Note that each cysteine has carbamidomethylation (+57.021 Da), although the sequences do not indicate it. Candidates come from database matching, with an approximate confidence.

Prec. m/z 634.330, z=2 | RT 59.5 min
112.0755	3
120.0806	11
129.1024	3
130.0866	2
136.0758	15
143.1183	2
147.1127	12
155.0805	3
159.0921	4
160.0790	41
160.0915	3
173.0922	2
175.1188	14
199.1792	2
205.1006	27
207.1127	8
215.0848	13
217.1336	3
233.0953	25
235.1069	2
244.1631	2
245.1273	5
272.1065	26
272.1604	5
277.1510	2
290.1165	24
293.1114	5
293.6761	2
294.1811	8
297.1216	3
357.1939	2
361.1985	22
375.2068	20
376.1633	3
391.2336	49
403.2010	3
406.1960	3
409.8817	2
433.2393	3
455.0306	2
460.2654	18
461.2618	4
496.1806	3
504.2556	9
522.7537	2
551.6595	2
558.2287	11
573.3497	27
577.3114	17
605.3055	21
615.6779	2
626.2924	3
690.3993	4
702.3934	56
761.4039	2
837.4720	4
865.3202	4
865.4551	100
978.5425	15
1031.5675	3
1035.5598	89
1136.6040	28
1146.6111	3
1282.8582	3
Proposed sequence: MTGLYELVWR
Assignment confidence: 99%
Other candidates: none
Formula: C59H90N14O15S
Bond coverage: 9 of 9
Precursor neutral mass: 1266.645 Da
Annotation: Imm-Y at 136.08, Imm-W at 159.09, y1 at 175.12, a2 at 205.10, b2-H2O at 215.08, b2 at 233.10, b3-H2O at 272.11, internal TGL at 272.16, b3 at 290.12, internal YE at 293.11, y2 at 361.20, a4 at 375.21, b4 at 403.20, internal LYE at 406.20, y3 at 460.27, y4 at 573.35, y5 at 702.39, y6 at 865.46, y7 at 978.54, y8 at 1035.56, y9 at 1136.60

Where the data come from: Taxonomy: Homo sapiens. The proteins were cleaved with trypsin. Fragmentation was done with HCD.